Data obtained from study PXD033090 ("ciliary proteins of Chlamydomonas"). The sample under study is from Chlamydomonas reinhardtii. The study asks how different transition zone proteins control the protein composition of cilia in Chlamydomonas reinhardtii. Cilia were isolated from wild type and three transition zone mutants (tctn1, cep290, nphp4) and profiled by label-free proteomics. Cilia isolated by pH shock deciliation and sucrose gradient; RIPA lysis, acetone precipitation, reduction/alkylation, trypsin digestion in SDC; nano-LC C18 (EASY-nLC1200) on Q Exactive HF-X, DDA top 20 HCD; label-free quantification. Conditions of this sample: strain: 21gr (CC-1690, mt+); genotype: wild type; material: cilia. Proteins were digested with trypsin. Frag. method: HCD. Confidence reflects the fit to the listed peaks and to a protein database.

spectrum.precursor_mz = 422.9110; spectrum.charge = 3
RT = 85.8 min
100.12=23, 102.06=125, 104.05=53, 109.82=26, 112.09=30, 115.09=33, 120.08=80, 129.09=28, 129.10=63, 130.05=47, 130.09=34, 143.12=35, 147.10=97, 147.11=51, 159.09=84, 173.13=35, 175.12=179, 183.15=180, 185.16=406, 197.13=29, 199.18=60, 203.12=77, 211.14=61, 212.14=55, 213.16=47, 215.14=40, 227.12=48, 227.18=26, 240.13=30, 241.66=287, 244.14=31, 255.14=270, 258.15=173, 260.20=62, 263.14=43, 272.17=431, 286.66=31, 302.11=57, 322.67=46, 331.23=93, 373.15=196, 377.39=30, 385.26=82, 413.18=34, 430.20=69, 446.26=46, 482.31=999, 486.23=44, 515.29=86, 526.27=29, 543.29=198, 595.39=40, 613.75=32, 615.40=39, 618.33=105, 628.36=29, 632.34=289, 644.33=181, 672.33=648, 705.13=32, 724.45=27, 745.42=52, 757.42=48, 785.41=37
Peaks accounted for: {"y1+": 175.12, "y2+": 272.17, "y3+": 385.26, "y4+": 482.31, "y4++": 241.66, "y5+": 595.39, "b2+": 244.14, "b4+": 430.20, "b5+": 543.29, "b6+": 672.33, "b7+": 785.41, "y2-NH3+": 255.14, "b2-NH3+": 227.12, "b4-NH3+": 413.18, "b5-NH3+": 526.27, "a5+": 515.29, "a6+": 644.33, "a7+": 757.42, "int(LP-CO)": 183.15, "int(LP)": 211.14, "imm E": 102.06, "imm R-NH3": 112.09}
Putative peptide: SREGLELPLPR
Confidence: very strong
Modified residues: none
Formula: C55H95N17O17
Cleavages seen: 8 of 10
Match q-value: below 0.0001
Protein's organism: Chlamydomonas reinhardtii
Observed mass: 1265.711 Da
Stretches of unproven order: S1-R2, E3-G4
Probably mixed in: VIWDALK, 2+, precursor 422.75. Ions: y1+ 147.11, b2+ 213.16, y2+ 260.20, y3+ 331.23, y4+ 446.26, y5+ 632.34, y6+ 745.42